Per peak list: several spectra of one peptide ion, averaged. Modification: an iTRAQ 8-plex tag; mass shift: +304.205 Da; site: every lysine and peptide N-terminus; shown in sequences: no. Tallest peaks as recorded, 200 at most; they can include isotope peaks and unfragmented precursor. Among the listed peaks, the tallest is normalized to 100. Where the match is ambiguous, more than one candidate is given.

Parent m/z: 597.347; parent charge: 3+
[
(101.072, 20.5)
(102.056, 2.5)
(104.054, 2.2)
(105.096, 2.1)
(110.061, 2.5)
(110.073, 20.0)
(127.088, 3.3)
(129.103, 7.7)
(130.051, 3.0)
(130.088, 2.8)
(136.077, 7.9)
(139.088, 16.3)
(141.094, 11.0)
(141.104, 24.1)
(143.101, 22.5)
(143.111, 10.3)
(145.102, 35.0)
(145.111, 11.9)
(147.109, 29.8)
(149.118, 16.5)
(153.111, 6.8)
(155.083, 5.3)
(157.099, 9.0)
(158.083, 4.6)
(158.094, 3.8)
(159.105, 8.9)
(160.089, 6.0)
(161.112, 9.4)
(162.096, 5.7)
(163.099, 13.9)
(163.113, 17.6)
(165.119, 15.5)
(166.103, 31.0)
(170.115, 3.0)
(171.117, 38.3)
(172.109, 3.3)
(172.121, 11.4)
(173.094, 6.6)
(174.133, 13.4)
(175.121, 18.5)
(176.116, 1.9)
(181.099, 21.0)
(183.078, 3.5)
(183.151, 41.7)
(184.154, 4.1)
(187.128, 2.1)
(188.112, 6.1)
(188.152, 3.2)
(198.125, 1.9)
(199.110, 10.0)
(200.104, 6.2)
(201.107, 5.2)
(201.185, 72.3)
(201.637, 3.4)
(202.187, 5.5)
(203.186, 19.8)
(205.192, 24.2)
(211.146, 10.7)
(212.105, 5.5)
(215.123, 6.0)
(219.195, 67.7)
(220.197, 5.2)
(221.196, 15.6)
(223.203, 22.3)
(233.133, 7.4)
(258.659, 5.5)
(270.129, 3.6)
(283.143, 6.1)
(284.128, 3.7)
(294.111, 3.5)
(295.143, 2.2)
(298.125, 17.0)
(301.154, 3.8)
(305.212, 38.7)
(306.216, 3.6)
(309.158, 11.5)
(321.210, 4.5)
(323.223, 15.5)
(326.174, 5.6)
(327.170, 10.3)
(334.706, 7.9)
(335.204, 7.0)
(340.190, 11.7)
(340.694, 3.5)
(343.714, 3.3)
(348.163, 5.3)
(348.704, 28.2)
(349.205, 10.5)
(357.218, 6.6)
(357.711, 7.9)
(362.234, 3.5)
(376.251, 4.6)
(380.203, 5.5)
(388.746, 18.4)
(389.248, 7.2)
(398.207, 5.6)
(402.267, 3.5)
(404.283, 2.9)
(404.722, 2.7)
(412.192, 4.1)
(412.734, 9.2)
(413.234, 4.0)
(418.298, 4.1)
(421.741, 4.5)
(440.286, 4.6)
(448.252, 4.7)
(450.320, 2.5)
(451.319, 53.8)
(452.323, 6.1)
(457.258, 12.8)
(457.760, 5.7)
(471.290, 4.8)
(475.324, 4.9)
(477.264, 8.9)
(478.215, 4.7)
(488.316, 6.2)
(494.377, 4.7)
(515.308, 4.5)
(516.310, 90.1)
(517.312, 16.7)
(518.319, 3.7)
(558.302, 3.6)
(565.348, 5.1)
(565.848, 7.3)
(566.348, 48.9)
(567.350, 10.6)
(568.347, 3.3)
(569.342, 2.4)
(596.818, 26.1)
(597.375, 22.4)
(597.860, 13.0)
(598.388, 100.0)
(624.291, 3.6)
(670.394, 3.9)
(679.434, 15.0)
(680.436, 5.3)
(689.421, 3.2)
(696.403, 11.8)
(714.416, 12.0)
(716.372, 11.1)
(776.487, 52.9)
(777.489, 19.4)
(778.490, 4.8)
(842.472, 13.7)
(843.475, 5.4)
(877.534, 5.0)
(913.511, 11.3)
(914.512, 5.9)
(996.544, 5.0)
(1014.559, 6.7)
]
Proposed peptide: PNPTQATPIDK, probability 99%
Calculated monoisotopic mass: 1789.0195 Da
Explained intensity: 30%
Bonds covered: 9 of 10
What each peak is: b2 (516.31), y1 (451.32), y4 (776.49), y2 (566.35), tag ion (305.21), Imm-Q (101.07), y4 13C (777.49), y4^2+ (388.75), b2 13C (517.31), y3 (679.43), b5 (842.47), b4 (714.42), b4-18 (696.40), internal-PTQ-18 (309.16), b6 (913.51), y2 13C (567.35), internal-PTQ (327.17), y4^2+ 13C (389.25), b7 (1014.56), a2 (488.32), y1 13C (452.32), internal-TQA-18 (283.14), b6 13C (914.51), internal-PTQA (398.21), internal-PID (326.17), b5 13C (843.48), y3 13C (680.44), b7-18 (996.54), y5 (877.53), y4 13C2 (778.49), internal-TQA (301.15), b2 13C2 (518.32), tag ion 13C (306.22), b1 (402.27), y2 13C2 (568.35), y2 13C3 (569.34)

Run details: Sampled organism(s): Escherichia coli. The experiment used HCD for fragmentation.